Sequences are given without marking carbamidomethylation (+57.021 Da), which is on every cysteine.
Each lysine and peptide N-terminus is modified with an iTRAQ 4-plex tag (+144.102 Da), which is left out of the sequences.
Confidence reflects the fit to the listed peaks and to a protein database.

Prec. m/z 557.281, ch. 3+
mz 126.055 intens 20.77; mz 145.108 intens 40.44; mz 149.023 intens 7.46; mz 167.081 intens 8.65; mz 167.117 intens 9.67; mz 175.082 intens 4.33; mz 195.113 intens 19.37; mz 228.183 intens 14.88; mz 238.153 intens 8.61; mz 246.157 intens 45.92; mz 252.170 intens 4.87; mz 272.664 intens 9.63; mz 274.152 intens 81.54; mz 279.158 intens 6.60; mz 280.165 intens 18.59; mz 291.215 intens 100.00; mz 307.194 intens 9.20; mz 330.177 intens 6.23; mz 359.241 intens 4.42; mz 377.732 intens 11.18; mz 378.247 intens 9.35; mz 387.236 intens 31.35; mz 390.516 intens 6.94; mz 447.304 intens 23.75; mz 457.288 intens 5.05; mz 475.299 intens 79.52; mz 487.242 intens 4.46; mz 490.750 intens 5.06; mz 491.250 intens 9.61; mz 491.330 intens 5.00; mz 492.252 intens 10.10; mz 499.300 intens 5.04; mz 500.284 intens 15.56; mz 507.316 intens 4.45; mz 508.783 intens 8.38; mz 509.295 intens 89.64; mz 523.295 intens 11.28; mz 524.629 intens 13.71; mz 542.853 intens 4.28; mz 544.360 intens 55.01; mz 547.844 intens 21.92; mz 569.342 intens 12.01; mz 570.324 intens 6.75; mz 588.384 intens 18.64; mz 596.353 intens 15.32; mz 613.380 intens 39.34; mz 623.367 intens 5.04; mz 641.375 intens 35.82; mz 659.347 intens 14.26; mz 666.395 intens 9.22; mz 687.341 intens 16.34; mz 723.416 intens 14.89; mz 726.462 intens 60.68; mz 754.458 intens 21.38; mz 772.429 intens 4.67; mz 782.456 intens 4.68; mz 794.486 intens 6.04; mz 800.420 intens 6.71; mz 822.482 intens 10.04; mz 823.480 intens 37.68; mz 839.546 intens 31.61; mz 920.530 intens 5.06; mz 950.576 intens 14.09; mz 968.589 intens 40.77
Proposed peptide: TPTGEGLLDS(+79.97)PSK
ID confidence: near certain, 99%
Next best: none close
PTMs: phosphorylation on S10
Formula: C63[13C]6H117N16[15N]2O27P
Calculated mass: 1668.8215 Da
Explained intensity: 28%
Backbone bonds with an ion: 6 of 12
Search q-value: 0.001
Source protein: Supervillin (SVIL, O95425)
Position in protein: 1111-1123
Order taken from the database: P2-G6, L8-S10
Peak identities: 145.108 = tag ion, 238.153 = y3++, 246.157 = b1, 272.664 = y4-H3PO4++, 291.215 = y1, 330.177 = y5-H3PO4++, 378.247 = y2, 457.288 = y3-H2O, 475.299 = y3, 492.252 = y7++, 659.347 = y5-H3PO4, 687.341 = b6, 772.429 = y6-H3PO4, 800.420 = b7

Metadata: The sample material stems from Homo sapiens. Experimental condition: strain: HCT116; material: cells; extract: IMAC phosphopeptide enrichment; itraq mix: metastatic clone (116, 117) and non-metastatic parent clone (114, 115). Protein cleavage by trypsin. Acquisition instrument: LTQ Orbitrap Velos.